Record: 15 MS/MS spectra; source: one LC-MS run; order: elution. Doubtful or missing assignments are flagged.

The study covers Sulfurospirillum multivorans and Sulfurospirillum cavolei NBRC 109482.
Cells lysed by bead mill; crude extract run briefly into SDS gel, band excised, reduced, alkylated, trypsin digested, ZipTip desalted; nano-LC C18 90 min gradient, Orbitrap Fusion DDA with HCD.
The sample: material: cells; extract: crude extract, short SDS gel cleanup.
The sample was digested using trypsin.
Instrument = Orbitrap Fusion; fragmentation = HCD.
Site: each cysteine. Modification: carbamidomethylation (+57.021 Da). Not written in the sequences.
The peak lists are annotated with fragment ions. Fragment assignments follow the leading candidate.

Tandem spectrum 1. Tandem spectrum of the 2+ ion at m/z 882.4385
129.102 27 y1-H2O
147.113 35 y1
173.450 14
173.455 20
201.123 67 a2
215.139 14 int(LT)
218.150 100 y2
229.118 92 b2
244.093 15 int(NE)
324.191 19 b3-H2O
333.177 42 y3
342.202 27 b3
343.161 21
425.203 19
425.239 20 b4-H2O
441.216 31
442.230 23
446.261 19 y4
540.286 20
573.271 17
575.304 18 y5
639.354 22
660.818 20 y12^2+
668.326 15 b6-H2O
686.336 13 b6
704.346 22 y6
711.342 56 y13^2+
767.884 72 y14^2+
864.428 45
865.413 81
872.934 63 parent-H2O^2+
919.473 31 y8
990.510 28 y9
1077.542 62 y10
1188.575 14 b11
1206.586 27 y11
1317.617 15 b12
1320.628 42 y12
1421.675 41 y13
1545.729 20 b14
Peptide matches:
* EVLTNESASKEEIDAK selected as M+1, probability 99%

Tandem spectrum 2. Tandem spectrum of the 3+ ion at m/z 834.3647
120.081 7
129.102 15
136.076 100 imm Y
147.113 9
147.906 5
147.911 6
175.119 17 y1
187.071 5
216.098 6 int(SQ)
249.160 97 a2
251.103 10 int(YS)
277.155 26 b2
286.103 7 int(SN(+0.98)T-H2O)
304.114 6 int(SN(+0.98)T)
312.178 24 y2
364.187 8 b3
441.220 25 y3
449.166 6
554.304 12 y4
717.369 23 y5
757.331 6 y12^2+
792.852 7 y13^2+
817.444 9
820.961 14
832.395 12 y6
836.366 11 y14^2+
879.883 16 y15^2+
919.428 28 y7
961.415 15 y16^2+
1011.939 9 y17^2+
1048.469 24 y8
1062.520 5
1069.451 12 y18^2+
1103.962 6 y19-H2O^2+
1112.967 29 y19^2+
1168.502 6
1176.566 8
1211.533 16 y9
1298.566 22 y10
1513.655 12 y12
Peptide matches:
* LYSN(+0.98)TYSSASQSYESDYIEHR, probability 90%

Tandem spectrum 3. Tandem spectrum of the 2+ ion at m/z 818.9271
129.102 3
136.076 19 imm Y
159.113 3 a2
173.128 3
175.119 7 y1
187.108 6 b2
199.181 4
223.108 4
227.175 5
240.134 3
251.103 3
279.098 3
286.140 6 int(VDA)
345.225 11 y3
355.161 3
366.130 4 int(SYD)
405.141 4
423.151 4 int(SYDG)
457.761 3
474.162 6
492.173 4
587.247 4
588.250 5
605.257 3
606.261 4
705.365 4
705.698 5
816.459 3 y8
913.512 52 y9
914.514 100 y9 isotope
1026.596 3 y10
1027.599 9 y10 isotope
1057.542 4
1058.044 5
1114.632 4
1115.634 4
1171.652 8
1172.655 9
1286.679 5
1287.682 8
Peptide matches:
* VSYDGSLPGSIVDAVR selected as M+2, probability 90%

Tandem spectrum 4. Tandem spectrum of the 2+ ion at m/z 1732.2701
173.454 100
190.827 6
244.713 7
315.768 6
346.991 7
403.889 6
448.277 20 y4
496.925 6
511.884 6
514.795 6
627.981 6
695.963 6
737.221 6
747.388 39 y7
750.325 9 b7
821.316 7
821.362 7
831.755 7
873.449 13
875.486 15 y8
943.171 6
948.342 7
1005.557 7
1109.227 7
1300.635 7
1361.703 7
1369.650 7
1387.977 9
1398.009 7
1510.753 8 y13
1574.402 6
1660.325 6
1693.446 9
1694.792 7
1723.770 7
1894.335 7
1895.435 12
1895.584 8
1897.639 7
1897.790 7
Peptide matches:
* AFGQTNMSSN(+0.98)GTMFQSFDWYGTQKPSDSTIK selected as M+1, probability 50%

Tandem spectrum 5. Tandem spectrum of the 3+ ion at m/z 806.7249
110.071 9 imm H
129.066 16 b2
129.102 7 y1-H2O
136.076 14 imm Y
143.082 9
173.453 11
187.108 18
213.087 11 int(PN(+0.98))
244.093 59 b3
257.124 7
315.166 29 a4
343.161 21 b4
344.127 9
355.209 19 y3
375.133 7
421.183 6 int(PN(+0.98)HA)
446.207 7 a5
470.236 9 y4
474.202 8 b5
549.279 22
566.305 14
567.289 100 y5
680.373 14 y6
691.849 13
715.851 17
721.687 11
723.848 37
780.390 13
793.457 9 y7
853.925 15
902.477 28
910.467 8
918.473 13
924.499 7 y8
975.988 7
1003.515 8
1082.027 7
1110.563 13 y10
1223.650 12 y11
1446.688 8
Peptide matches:
* GADVMGSADYQVIDAMLIPN(+0.98)HAK selected as M+1, probability 90%

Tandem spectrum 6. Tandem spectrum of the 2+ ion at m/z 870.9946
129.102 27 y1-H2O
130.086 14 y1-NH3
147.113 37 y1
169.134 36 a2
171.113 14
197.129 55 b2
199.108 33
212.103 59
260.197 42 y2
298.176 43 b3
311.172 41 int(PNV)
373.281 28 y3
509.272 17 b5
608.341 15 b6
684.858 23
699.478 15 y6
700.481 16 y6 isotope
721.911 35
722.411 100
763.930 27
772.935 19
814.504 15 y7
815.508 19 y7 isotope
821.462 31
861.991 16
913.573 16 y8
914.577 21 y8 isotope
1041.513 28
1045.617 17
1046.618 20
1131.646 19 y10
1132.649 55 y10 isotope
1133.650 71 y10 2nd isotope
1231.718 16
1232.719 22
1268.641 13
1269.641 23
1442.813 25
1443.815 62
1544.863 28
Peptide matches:
* VPTPNVSMVDLNVLLK selected as M+2, probability 99%

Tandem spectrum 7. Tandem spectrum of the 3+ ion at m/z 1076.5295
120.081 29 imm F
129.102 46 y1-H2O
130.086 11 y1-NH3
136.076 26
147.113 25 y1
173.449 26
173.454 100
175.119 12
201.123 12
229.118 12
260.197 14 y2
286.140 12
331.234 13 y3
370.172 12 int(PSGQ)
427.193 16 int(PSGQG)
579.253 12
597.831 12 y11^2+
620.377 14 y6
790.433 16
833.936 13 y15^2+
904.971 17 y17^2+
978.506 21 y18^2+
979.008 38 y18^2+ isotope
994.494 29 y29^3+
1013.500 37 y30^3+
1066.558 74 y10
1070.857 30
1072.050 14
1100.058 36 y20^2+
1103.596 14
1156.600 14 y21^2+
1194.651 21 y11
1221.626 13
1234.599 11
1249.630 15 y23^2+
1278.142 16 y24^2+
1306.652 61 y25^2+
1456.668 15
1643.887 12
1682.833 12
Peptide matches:
* STGPSGQGGGELGWFAANQMVKPFSDAAFALK selected as M+1, probability 90%

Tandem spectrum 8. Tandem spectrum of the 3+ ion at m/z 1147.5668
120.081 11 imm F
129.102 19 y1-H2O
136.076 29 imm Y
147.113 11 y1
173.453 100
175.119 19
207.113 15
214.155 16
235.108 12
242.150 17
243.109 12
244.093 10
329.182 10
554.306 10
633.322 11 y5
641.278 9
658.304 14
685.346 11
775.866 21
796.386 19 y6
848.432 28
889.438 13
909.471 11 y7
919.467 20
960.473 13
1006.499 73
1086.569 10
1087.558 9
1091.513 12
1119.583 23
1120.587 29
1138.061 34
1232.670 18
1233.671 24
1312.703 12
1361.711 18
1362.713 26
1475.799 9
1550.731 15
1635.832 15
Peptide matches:
* TLINDTALLQQYQTNGYQAFNMLYEQTQK selected as M+3, probability 55%

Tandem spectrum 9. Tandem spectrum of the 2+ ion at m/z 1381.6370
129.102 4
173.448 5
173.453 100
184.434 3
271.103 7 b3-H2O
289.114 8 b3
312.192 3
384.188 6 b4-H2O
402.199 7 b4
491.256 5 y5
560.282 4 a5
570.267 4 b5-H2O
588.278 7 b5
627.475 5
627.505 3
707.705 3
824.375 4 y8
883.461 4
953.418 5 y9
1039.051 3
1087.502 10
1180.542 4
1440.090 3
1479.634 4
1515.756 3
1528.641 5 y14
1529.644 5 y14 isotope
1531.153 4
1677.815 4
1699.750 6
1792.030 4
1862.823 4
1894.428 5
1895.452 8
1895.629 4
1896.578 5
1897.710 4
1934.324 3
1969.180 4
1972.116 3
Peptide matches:
* SNSLWPLTYGLACCAIEMMATGASR selected as M+2, probability 90%

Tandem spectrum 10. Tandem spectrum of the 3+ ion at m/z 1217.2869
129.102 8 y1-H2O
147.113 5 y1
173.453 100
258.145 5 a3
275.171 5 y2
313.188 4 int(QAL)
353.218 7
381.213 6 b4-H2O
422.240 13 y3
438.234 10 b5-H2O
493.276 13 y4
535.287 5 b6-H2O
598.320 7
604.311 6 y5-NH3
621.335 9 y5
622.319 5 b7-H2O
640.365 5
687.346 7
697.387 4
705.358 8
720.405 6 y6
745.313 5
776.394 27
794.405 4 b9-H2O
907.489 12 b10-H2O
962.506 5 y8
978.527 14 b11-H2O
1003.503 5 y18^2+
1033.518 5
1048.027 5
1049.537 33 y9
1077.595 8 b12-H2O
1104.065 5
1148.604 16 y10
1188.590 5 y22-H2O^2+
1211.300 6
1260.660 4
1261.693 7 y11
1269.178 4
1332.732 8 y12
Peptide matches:
* LN(+0.98)GIGPSTALAVCSTLSPDDFAQALVSQNVQAFQK selected as M+1, probability 85%

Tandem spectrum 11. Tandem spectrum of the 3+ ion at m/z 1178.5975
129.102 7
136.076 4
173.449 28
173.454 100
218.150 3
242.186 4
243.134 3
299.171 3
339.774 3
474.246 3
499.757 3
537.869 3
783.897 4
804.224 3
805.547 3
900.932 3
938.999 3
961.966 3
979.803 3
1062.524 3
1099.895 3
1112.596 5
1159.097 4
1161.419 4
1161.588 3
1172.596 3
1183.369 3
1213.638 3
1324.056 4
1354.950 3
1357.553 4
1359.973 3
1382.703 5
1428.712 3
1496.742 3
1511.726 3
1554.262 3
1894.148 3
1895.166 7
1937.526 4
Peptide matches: no reliable match

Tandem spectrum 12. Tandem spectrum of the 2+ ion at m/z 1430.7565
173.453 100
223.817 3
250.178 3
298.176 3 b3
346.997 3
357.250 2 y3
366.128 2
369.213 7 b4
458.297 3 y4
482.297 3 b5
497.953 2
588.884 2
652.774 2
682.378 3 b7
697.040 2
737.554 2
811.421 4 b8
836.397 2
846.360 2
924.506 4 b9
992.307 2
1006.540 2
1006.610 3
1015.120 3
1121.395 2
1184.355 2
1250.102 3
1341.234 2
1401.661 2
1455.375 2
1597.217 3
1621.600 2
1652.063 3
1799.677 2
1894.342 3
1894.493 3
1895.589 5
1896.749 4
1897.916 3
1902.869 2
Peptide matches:
* SPIAIAEEIATQFDLGEIFQEVTPIK selected as M+1, probability 90%

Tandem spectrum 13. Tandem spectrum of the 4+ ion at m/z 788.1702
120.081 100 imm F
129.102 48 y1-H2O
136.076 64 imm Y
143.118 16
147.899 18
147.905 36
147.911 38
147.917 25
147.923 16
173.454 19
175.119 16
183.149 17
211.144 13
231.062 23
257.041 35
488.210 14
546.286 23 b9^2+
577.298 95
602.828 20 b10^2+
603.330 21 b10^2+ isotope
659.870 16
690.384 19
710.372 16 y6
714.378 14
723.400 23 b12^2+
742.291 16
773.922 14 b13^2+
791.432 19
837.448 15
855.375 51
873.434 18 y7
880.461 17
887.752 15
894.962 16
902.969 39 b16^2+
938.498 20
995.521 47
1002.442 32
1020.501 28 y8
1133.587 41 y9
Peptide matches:
* YLHEAHLLNLLQTSGNPIIFYTDFISK selected as M+2, probability 90%

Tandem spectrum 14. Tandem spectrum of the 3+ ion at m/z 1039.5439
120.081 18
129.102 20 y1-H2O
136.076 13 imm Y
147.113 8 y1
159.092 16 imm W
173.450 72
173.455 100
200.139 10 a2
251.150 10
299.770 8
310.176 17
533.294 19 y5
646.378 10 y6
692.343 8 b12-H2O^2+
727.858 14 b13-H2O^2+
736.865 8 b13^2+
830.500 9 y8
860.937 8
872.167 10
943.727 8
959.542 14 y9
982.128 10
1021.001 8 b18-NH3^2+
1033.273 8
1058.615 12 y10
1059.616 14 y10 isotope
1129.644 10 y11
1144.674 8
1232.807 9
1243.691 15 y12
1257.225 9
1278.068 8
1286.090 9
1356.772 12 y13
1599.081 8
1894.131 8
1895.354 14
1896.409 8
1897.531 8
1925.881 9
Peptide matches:
* INHM(+15.99)GLINVYETAWTLNAVELALSELGK selected as M+1, probability 65%
* INH(+15.99)MGLINVYETAWTLNAVELALSELGK selected as M+1, probability 20%

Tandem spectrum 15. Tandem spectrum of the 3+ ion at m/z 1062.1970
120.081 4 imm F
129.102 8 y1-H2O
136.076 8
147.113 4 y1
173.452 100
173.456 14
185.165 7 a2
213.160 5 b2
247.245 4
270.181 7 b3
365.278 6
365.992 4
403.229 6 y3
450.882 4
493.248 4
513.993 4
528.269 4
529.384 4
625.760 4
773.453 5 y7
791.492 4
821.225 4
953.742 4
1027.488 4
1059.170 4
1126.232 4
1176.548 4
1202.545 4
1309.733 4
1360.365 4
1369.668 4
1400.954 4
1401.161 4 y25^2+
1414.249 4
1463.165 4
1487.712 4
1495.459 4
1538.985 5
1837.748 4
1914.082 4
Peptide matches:
* VLGITLSEEEKAQMGASWAM(+15.99)DFSGIIQQK selected as M+1, probability 30%
* VLGITLSEEEKAQM(+15.99)GASWAMDFSGIIQQK selected as M+1, probability 20%
* VLGITLSEEEKAQMGASW(+15.99)AMDFSGIIQQK selected as M+1, probability 10%